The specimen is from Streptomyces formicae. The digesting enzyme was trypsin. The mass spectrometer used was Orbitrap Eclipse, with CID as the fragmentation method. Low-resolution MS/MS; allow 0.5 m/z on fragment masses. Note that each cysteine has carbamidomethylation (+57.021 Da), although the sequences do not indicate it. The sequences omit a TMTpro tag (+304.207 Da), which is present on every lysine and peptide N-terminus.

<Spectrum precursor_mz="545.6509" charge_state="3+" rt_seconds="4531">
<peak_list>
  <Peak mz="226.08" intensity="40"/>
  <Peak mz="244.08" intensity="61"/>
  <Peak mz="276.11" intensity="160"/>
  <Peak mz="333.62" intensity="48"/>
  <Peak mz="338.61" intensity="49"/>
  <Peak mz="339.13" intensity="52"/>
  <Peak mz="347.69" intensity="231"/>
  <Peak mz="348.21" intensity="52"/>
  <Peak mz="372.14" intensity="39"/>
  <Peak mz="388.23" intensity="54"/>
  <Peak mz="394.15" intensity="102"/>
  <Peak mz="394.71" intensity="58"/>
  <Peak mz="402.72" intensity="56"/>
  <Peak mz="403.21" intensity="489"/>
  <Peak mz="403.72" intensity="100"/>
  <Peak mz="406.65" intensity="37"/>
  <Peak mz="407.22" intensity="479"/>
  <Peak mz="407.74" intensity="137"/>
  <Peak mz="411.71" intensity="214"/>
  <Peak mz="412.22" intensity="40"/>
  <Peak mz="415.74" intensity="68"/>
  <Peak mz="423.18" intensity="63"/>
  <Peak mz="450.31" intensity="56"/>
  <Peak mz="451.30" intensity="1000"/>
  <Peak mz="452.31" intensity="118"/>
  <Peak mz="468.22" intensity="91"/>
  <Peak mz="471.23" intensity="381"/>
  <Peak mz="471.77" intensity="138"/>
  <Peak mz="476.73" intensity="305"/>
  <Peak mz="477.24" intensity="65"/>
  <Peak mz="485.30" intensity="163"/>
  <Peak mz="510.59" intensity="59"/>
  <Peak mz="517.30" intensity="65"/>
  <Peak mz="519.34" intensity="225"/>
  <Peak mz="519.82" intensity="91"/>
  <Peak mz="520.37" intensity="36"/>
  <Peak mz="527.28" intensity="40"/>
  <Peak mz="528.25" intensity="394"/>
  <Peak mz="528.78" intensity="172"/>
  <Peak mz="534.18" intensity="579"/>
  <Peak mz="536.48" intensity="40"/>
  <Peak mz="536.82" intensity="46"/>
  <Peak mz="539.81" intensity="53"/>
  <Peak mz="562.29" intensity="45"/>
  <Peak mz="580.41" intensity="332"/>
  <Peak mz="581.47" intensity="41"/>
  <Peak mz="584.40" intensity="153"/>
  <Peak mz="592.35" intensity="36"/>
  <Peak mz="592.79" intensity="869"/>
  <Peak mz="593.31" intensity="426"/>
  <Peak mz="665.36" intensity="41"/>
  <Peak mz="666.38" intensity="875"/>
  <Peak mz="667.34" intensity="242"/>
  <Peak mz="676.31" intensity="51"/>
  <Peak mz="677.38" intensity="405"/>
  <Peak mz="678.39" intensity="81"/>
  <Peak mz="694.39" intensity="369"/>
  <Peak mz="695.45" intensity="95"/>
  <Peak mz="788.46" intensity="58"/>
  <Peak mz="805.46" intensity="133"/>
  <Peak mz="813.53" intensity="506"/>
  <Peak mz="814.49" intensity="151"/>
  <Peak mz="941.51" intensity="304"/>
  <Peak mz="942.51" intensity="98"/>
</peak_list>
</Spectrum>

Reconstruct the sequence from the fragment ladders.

In neutral form, the 3+ precursor at m/z 545.6509 has a mass of 1633.931 Da.

Stepping through the y ions from the C-terminus, beginning from water plus a proton (19.018):
y1 451.30: +432.28 = K(+304.21)
y2 580.41: +129.11 = E
y3 694.39: +113.98 = N
Remainder from the last y ion to MH+: 940.55 = a gap (residues unknown)

Reading from the N-terminal end, the b series starts at a proton (1.007):
b2 519.34: +518.33 = perhaps D + V, or L/I + T, after taking off the terminal +304.21 (order unknown)
b3 666.38: +147.04 = F
b4 813.53: +147.15 = F
b5 941.51: +127.98 = Q
MH+ less water exceeds the last b ion by 675.42, corresponding to a gap (residues unknown)

That gives <518.33>FFQNEK; these steps do not settle the rest.

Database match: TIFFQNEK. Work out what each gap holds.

The gap of 518.33 is [TMTpro]-TI, calculated 518.339.
Peptide mass: 1633.932 Da (calculated).

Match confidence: 99%
Matched peaks: y1 (451.30) | b3 (666.38) | b7²⁺ (592.79) | b4 (813.53) | b4²⁺ (407.22) | y3-NH3 (677.38) | b6²⁺ (528.25) | b5²⁺ (471.23) | y3 (694.39) | y2 (580.41) | b5 (941.51) | b3 isotope (667.34) | y3²⁺ (347.69) | b2 (519.34) | y4²⁺ (411.71) | y5²⁺ (485.30) | b4 isotope (814.49) | y4-NH3 (805.46) | y1 isotope (452.31) | b5 isotope (942.51) | y3 isotope (695.45) | y3-NH3 isotope (678.39) | y4-H2O²⁺ (402.72) | y3-H2O (676.31) | y2-H2O (562.29) | y2 isotope (581.47)